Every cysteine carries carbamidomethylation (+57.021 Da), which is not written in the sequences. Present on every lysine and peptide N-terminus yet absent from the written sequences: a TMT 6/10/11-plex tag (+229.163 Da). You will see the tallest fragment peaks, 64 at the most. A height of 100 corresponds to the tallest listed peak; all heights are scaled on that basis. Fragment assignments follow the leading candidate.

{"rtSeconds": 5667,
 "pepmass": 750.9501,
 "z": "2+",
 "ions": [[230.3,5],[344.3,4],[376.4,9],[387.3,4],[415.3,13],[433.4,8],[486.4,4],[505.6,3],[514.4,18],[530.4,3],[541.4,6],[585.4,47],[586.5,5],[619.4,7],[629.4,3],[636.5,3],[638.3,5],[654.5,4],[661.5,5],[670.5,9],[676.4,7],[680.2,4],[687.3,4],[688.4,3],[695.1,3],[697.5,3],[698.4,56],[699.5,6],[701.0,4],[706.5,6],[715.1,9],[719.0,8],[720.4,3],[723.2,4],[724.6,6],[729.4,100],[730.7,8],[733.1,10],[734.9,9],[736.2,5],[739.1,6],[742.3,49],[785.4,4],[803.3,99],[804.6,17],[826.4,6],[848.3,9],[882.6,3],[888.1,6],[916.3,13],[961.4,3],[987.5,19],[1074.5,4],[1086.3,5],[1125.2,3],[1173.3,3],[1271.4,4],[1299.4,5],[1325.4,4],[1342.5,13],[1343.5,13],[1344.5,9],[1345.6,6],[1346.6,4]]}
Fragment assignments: {"y1 +K": 376.4, "y2 +G": 433.4, "y3 +W": 619.4, "y4 +S": 706.5, "y5 +P": 803.3, "y6 +I": 916.3, "y7 +A": 987.5, "b2 +GG": 344.3, "b3 +A": 415.3, "b4 +V": 514.4, "b5 +A": 585.4, "b6 +I": 698.4, "b8 +PS": 882.6, "y5-H2O": 785.4, "a3": 387.3, "a4": 486.4, "a6": 670.5, "precursor-H2O++": 742.3, "b5 13C": 586.5, "b6 13C": 699.5}
Peptide: GGAVAIPSWGK (prob. 0.99)
PTMs: only the fixed ones | Molecular formula: C64[13C]8H115N15[15N]2O17 | Matched intensity: 52% | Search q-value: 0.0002 | Organism: Homo sapiens

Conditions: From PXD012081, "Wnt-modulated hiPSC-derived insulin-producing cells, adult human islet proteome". Biological source: Homo sapiens. The sample: run type: fraction series; material: hiPSC-derived pancreatic endocrine cells and adult pancreatic islets (mixed in TMT pool); extract: basic pH reversed-phase peptide fraction. The peptides come from proteins digested with trypsin. Instrument: Orbitrap Fusion, CID. Fragment masses are of low resolution, good to about 0.5 m/z.